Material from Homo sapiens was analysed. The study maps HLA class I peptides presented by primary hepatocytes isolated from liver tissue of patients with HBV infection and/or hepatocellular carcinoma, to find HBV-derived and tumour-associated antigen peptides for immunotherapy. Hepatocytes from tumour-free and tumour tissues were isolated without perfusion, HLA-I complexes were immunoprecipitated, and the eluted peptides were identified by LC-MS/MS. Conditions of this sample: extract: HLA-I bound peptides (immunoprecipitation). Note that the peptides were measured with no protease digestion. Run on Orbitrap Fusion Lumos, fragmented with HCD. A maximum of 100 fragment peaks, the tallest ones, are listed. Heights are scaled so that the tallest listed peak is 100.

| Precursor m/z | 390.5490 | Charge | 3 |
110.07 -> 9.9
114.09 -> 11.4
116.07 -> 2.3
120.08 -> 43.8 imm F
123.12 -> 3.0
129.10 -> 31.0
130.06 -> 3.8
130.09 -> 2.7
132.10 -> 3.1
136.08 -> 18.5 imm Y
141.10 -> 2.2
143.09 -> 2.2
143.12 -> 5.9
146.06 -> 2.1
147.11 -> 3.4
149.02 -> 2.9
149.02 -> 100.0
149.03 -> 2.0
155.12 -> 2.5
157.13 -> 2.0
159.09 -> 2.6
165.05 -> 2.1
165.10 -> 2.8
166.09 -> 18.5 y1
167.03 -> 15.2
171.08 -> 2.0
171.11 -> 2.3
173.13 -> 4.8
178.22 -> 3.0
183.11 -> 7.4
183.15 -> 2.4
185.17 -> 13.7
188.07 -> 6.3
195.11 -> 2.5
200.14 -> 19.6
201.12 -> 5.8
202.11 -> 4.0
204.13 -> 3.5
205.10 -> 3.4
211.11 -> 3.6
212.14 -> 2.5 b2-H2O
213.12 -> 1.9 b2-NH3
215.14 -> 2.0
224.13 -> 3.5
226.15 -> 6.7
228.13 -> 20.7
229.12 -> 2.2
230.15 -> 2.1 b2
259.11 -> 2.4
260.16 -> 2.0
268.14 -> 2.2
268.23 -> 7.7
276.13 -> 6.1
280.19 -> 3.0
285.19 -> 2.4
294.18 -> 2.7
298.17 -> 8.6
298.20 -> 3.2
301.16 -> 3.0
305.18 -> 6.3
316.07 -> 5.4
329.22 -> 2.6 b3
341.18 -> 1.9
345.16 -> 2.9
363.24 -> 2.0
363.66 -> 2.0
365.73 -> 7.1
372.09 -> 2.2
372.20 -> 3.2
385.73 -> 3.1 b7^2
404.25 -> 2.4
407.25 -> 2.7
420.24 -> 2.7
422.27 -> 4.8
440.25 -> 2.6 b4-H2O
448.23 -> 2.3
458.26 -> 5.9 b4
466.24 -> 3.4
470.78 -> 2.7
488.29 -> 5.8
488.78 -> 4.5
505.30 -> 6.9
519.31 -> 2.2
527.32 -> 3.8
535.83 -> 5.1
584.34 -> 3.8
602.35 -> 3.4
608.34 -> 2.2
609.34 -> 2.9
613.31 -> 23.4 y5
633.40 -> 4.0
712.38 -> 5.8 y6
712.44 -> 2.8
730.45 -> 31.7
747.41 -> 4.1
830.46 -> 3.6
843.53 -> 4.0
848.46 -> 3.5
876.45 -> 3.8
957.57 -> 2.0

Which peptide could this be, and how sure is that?
KTVEVGRAYF
Confidence: 0.99
Further peaks fit a co-eluting peptide: VLNLPKTVTGK/3 at m/z 390.58, with y1 147.11, y2 204.13, y3 305.18, y4 404.25, y5 505.30, y6 633.40, y7 730.45, y8 843.53, y9 957.57